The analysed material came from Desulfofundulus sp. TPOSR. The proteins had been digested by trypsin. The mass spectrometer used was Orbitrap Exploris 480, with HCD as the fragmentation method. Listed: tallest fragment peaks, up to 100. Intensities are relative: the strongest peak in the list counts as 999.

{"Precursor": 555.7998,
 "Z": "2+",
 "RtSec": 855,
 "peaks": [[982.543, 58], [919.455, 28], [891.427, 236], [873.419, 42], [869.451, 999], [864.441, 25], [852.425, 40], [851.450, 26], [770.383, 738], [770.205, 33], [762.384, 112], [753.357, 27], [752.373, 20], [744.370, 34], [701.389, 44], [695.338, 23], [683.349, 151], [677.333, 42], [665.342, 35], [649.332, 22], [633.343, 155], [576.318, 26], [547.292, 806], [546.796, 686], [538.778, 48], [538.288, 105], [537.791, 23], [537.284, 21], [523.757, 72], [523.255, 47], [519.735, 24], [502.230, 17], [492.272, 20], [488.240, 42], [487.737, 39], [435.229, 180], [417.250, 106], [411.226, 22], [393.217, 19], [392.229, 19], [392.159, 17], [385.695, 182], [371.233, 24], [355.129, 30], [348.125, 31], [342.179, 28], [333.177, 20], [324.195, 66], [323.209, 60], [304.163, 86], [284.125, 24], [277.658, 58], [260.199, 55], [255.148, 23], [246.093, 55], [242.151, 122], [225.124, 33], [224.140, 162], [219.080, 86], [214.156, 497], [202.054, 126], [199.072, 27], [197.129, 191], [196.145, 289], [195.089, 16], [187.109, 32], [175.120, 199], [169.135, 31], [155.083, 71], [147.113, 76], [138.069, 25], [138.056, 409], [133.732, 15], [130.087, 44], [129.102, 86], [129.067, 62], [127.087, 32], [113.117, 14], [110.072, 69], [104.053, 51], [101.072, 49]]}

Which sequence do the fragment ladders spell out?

For precursor m/z 555.7998 and charge 2+: neutral mass 1109.585 Da.

With water plus a proton (19.018) as the starting point, the y ladder from the C-terminus reads:
y1 175.120: +156.102 = R
y2 304.163: +129.043 = E
y3 417.250: +113.087 = L/I
y5 683.349: +266.099 = a gap that could be E + H
y6 770.383: +87.034 = S
y7 869.451: +99.068 = V
y8 982.543: +113.092 = L/I
Difference between MH+ and the last y ion: 128.05 = Q

Combined: QLVS<266.099>LER. These steps give only the mass of each gap. Leu and Ile weigh the same, so both are written L.

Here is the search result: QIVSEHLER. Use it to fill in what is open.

Gap 266.099 -> EH (266.102)
Calculated mass 1109.583 Da; observed 1109.585 Da.

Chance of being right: 0.99
What each peak is:
869.451 → y7
547.292 → precursor-NH3++
770.383 → y6
546.796 → precursor-H2O++
214.156 → a2
175.120 → y1
385.695 → y6++
435.229 → y7++
224.140 → b2-H2O
683.349 → y5
242.151 → b2
417.250 → y3
304.163 → y2
110.072 → immonium H
324.195 → b3-NH3
323.209 → b3-H2O
982.543 → y8
277.658 → y4++
101.072 → a1
677.333 → b6-NH3
852.425 → y7-NH3
665.342 → y5-H2O
225.124 → b2-NH3
187.109 → int. VS
919.455 → b8-NH3
342.179 → y5++
753.357 → y6-NH3
411.226 → b4-NH3
537.284 → y4-NH3
752.373 → y6-H2O
333.177 → y5-H2O++